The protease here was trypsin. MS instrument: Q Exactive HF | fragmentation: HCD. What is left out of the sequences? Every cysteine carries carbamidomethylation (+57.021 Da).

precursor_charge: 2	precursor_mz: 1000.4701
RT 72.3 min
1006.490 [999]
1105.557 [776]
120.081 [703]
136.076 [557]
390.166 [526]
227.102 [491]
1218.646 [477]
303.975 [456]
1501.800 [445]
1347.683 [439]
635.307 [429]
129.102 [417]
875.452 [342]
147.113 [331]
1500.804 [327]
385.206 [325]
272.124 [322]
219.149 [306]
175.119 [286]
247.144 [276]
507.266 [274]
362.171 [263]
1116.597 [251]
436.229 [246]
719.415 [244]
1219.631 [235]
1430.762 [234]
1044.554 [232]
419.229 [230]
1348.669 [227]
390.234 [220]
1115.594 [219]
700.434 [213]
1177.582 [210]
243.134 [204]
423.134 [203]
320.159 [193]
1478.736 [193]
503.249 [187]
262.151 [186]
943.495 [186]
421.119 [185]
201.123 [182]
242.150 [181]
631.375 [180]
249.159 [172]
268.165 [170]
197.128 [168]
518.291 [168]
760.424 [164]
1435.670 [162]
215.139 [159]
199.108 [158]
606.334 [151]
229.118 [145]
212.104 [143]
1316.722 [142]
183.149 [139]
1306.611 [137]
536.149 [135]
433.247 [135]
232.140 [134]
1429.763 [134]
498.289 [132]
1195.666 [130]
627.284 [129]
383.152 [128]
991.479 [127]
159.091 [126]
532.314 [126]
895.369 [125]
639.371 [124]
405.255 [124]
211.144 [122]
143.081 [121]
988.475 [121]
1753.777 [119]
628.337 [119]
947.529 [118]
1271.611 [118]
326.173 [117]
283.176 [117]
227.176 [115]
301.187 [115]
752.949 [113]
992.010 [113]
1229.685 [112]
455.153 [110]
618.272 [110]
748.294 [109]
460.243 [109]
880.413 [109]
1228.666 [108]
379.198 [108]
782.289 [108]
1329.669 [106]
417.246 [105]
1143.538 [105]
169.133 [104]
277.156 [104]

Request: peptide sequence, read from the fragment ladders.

The 2+ precursor ion, m/z 1000.4701, has neutral mass 1998.926 Da.

y series | from C-terminus | start H2O + H+ (19.018):
y1 147.113: +128.095 = K
y(n) 390.234: +243.121 = a gap that fits D + K, or R + S (order open)
y(n) 518.291: +128.057 = Q
y(n) 631.375: +113.084 = L/I
y(n) 760.424: +129.049 = E
y(n) 875.452: +115.028 = D
y(n) 1006.490: +131.038 = M
y(n) 1105.557: +99.067 = V
y(n) 1218.646: +113.089 = L/I
y(n) 1347.683: +129.037 = E
y(n) 1478.736: +131.053 = M
y(n) 1753.777: +275.041 = a gap that fits C(+57.02) + D (order open)
Whole peptide (MH+) minus the last y ion: 246.16 = a gap that fits F + V (order open)

From the N-terminus, the b series, with one proton (1.007) as its origin:
b2 247.144: +246.137 = a gap that fits F + V (order open)
b3 362.171: +115.027 = D
b(n) 782.289: +420.118 = an unassigned stretch
b(n) 895.369: +113.080 = L/I

Joining the ladders at b 362.171 and y 1478.736: 160.03 = C(+57.02)

So far the sequence reads [246.137 Da]DCMELVMDELQ[243.121 Da]K, with masses in place of the unread parts. Leu and Ile weigh the same, so both are written L.

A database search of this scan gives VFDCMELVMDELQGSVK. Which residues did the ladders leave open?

VF accounts for the 246.137 gap (calc. 246.137).
GSV accounts for the 243.121 gap (calc. 243.122).
Calculated mass 1998.910 Da; observed 1998.926 Da.

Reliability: very strong, 99%
Peak assignments:
120.081,immonium F
129.102,y1-H2O+
147.113,y1+
219.149,a2+
247.144,b2+
362.171,b3+
390.234,y4+
421.119,int(CME)
423.134,int(FDC)
518.291,y5+
536.149,int(DCME)
631.375,y6+
760.424,y7+
782.289,b6+
875.452,y8+
895.369,b7+
988.475,y9-H2O+
1006.490,y9+
1105.557,y10+
1218.646,y11+
1329.669,y12-H2O+
1347.683,y12+
1478.736,y13+
1753.777,y15+